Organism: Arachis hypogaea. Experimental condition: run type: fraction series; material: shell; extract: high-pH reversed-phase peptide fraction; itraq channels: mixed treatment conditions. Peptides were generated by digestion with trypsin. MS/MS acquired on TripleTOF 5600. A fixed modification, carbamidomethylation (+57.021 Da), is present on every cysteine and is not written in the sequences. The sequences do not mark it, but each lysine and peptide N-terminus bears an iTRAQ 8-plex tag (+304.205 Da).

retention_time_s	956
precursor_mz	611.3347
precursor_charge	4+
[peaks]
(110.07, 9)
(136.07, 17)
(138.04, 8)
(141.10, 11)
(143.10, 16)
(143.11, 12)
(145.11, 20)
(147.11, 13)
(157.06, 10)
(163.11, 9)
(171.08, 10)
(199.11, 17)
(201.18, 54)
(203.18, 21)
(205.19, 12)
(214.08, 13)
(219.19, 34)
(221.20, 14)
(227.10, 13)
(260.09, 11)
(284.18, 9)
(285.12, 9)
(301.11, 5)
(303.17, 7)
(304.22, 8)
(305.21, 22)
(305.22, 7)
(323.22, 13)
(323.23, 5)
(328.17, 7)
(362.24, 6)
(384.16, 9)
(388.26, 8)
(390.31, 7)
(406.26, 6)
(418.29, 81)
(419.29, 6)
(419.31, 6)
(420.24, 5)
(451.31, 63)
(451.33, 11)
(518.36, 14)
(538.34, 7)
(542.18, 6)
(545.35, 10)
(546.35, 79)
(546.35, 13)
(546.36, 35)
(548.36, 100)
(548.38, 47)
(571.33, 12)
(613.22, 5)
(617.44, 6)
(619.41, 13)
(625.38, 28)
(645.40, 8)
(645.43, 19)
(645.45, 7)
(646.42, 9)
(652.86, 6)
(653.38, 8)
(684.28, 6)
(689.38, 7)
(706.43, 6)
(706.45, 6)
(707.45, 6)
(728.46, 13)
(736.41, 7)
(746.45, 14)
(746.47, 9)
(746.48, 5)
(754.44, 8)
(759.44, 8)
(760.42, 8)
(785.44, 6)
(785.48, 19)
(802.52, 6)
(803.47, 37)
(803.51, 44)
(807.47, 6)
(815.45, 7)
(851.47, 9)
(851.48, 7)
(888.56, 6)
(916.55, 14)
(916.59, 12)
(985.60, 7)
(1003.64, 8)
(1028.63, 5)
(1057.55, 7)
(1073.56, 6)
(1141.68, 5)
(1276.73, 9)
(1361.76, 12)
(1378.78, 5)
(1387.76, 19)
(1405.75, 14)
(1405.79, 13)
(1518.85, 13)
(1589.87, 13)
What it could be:
1. LQVTGISSGSSDGAATSAPK 99%
Mods: only the fixed ones
Molecular formula: C89[13C]14H176N28[15N]2O37
Precursor mass error: -5.2 ppm
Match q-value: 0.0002
From protein: Translation machinery-associated protein 22 (Ahy_A03g014081, A0A445DX75)
Position in protein: 63-82
Organism: Arachis hypogaea
Observed mass: 2441.310 Da
Order taken from the database: S7-A15
Matched peaks: {"SDG internal": 260.09, "a1": 390.31, "b1": 418.29, "y1": 451.31, "a2": 518.36, "b2": 546.35, "y2": 548.36, "y3": 619.41, "b3": 645.43, "y4": 706.45, "b4-18": 728.46, "b4": 746.47, "b5-18": 785.48, "b5": 803.51, "y5": 807.47, "b6": 916.59, "b7-18": 985.60}